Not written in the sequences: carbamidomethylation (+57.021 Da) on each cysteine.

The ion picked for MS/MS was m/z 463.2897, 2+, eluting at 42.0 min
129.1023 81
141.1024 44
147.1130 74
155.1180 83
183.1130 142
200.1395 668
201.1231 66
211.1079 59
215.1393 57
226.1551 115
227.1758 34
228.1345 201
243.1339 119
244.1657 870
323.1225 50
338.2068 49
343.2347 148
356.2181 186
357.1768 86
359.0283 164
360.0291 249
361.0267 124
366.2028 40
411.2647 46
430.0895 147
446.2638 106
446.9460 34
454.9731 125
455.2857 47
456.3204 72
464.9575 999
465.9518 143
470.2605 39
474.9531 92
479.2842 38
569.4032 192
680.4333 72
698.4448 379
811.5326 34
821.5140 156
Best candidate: NLQ[Deamidated]LLVPK, firm
Matched intensity: 54%; Source protein: Zinc finger protein 35 (ZNF35, P13682); Location: 118-125; Residues whose order the peaks leave open: none
Marked peaks: 129.1023 -> y1-18 | 147.1130 -> y1 | 200.1395 -> a2 | 211.1079 -> b2-17 | 215.1393 -> int(LQ[Deamidated]-28) | 226.1551 -> y2-18 | 227.1758 -> int(LL) | 228.1345 -> b2 | 243.1339 -> int(LQ[Deamidated]) | 244.1657 -> y2 | 343.2347 -> y3 | 356.2181 -> int(LQ[Deamidated]L) | 357.1768 -> b3 | 455.2857 -> int(Q[Deamidated]LLV) | 456.3204 -> y4 | 470.2605 -> b4 | 569.4032 -> y5 | 698.4448 -> y6 | 811.5326 -> y7

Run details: Species sampled: Homo sapiens. The enzyme used for digestion was trypsin. Fragmented by HCD.